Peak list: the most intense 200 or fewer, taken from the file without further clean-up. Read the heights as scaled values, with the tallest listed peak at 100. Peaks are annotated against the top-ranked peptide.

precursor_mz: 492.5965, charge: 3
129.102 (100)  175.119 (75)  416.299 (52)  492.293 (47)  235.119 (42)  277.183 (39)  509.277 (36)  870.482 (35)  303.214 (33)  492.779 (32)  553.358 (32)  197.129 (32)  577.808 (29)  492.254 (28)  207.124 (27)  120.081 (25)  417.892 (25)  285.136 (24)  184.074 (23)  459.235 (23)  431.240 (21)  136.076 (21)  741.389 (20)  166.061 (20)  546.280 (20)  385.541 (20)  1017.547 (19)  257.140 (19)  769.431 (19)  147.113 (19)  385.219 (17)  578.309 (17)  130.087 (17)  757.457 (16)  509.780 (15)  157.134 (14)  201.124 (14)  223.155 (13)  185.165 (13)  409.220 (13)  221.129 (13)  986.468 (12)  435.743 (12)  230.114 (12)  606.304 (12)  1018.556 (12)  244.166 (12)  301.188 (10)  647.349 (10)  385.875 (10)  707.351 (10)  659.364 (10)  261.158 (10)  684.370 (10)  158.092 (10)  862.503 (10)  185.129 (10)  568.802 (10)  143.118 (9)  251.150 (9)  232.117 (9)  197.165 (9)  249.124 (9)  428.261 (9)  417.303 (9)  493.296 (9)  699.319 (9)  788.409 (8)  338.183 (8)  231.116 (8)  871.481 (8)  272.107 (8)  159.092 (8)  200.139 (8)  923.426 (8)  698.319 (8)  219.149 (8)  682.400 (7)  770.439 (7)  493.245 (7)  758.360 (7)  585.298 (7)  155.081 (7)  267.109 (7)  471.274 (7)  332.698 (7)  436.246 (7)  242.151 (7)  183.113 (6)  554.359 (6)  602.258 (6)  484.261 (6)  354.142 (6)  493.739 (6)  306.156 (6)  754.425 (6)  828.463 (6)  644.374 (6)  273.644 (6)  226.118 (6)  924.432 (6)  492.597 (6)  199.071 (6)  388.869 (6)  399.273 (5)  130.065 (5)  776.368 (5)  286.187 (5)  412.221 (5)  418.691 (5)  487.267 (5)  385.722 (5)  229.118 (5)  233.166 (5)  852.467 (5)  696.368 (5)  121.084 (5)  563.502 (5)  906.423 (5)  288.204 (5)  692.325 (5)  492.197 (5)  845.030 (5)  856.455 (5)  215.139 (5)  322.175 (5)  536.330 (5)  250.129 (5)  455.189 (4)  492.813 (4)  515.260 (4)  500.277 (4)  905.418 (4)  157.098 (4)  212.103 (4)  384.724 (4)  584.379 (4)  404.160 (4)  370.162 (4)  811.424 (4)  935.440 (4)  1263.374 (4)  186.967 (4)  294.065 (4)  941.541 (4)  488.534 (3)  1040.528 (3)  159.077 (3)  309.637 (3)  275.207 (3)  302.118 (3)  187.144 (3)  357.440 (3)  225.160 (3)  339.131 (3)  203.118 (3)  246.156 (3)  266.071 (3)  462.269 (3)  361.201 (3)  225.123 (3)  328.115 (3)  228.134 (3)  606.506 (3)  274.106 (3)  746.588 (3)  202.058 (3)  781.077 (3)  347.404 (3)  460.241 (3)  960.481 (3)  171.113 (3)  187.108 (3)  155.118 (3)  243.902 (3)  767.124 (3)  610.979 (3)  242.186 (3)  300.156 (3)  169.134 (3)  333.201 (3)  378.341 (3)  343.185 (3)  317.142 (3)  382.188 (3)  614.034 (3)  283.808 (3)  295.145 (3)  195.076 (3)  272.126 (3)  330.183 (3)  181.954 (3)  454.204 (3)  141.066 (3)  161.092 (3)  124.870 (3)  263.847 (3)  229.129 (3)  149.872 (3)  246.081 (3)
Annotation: 120.081: immonium F | 121.084: immonium F M+1 | 158.092: y1-NH3 | 175.119: y1 | 197.129: a2 | 200.139: y3-NH3^2 | 225.123: b2 | 277.183: y4^2 | 286.187: y2-NH3 | 295.145: b5-NH3^2 | 303.214: y2 | 322.175: b3 | 332.698: y5-H2O^2 | 333.201: y5-H2O^2 M+1 | 354.142: internal SEH | 382.188: internal PHF | 385.219: y6^2 | 385.541: y9^3 | 385.722: y6^2 M+1 | 385.875: y9^3 M+1 | 399.273: y3-NH3 | 416.299: y3 | 417.303: y3 M+1 | 417.892: y10^3 | 431.240: a4 | 435.743: y7^2 | 436.246: y7^2 M+1 | 455.189: internal TSEH | 459.235: b4 | 460.241: b4 M+1 | 492.597: precursor^3 | 500.277: y8-H2O^2 | 509.277: y8^2 | 509.780: y8^2 M+1 | 536.330: y4-NH3 | 553.358: y4 | 554.359: y4 M+1 | 568.802: y9-H2O^2 | 577.808: y9^2 | 578.309: a5 | 606.304: b5 | 682.400: y5 | 707.351: b6 | 769.431: y6 | 770.439: y6 M+1 | 776.368: b7-H2O | 852.467: y7-H2O | 870.482: y7 | 871.481: y7 M+1 | 905.418: b8-H2O | 923.426: b8 | 924.432: b8 M+1 | 1017.547: y8 | 1018.556: y8 M+1
Peptide: [Gln->pyro-Glu]-QLPHFTSEHIKR - 0.99
Precursor mass error: -0.3 ppm; Explained intensity: 40%; Cleavages seen: 10 of 11; From protein: U5 small nuclear ribonucleoprotein 200 kDa helicase (SNRNP200, O75643); Taxon: Homo sapiens; Stretches of unproven order: Q1-L2

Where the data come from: Origin (species): Homo sapiens. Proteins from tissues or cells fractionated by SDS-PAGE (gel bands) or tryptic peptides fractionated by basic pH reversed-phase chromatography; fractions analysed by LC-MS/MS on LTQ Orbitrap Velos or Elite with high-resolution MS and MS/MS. Protein cleavage by trypsin. Fragmented by HCD.